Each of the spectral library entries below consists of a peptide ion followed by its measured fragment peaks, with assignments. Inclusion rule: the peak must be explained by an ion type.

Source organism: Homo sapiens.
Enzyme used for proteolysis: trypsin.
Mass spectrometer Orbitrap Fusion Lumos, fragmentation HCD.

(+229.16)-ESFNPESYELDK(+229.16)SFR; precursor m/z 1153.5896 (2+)
* 175.118(15%) y1
* 230.169(62%) whole tag
* 331.214(17%) a1
* 359.212(35%) b1
* 418.252(13%) a2
* 446.244(29%) b2
* 565.320(22%) a3
* 593.311(38%) b3
* 679.356(28%) a4
* 707.352(81%) b4
* 749.446(14%) y4-NH3
* 766.473(100%) y4
* 800.414(19%) y11^2
* 933.452(26%) b6
* 974.479(15%) y14^2
* 994.582(22%) y6
* 1020.475(11%) b7
* 1066.536(11%) b14^2
* 1144.580(31%) prec-H2O^2
* 1145.072(81%) prec-NH3^2
* 1312.576(11%) b9
* 1356.695(11%) y9-NH3
* 1373.724(30%) y9
* 1540.683(25%) b11
* 1599.804(35%) y11
Estimated confidence: 0.99

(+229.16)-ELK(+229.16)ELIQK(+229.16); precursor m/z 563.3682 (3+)
* 230.170(100%) whole tag
* 331.218(8%) a1
* 359.213(29%) b1
* 376.276(48%) y1
* 415.281(18%) b3^2
* 472.299(12%) b2
* 479.802(82%) b4^2
* 487.310(10%) y2-NH3
* 504.335(62%) y2
* 536.344(67%) b5^2
* 557.366(23%) prec-H2O^3
* 592.887(48%) b6^2
* 608.904(23%) y6^2
* 617.419(32%) y3
* 656.917(22%) b7^2
* 665.446(40%) y7^2
* 859.542(18%) y5
* 1071.681(11%) b5
* 1184.769(8%) b6
Estimated confidence: 0.90
Competing matches: (+229.16)-ELK(+229.16)ELLQK(+229.16) (0.05)

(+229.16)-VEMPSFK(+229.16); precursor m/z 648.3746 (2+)
* 120.081(7%) immonium F
* 230.170(93%) whole tag
* 301.244(28%) a1
* 329.239(31%) b1
* 376.276(32%) y1
* 430.288(11%) a2
* 458.282(77%) b2
* 523.343(16%) y2
* 561.329(14%) a3
* 589.322(48%) b3
* 610.376(12%) y3
* 639.372(9%) prec-H2O^2
* 686.372(4%) b4
* 707.428(100%) y4
* 773.405(10%) b5
* 838.469(38%) y5
* 920.469(6%) b6
* 949.497(8%) y6-H2O
* 967.510(40%) y6
Estimated confidence: 0.99